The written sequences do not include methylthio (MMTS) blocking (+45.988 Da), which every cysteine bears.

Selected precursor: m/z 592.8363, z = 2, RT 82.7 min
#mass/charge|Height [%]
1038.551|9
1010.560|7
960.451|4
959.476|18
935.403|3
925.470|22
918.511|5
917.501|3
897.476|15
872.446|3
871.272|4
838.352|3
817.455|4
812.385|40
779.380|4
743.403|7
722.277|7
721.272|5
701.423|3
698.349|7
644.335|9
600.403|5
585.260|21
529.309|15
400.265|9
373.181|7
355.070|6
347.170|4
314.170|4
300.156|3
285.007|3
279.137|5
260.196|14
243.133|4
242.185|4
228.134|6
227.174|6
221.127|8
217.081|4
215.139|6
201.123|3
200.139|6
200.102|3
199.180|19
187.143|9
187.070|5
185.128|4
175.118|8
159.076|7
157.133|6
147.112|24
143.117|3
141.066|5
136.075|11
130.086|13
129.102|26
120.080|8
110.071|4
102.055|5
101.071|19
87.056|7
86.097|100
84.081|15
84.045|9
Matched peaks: [(147.112, "y1 +K"), (260.196, "y2 +L"), (600.403, "y5 +LNI"), (373.181, "b3 +RSE"), (585.260, "b5 +PD"), (698.349, "b6 +L"), (812.385, "b7 +N"), (925.470, "b8 +I"), (1038.551, "b9 +L"), (129.102, "y1-H2O"), (130.086, "y1-NH3"), (242.185, "y2-H2O"), (897.476, "a8"), (1010.560, "a9"), (199.180, "int. IL-CO"), (200.139, "int. LN-CO"), (217.081, "int. SE"), (227.174, "int. IL"), (228.134, "int. LN"), (84.045, "immonium E-H2O"), (84.081, "immonium K-NH3"), (86.097, "immonium L/I"), (87.056, "immonium N"), (102.055, "immonium E")]
Top hit: RSEPDLNILK
Estimated confidence: secure
PTMs: none
Monoisotopic mass: 1183.6561 Da
Residues the ladder does not order: R1-E3, P4-D5

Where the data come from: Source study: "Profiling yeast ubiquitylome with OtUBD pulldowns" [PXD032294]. Derived from Saccharomyces cerevisiae. The sample: material: whole cell lysate, affinity pulldown eluate; medium: YPD; time: mid-exponential phase. Digested with trypsin. Run on Q Exactive.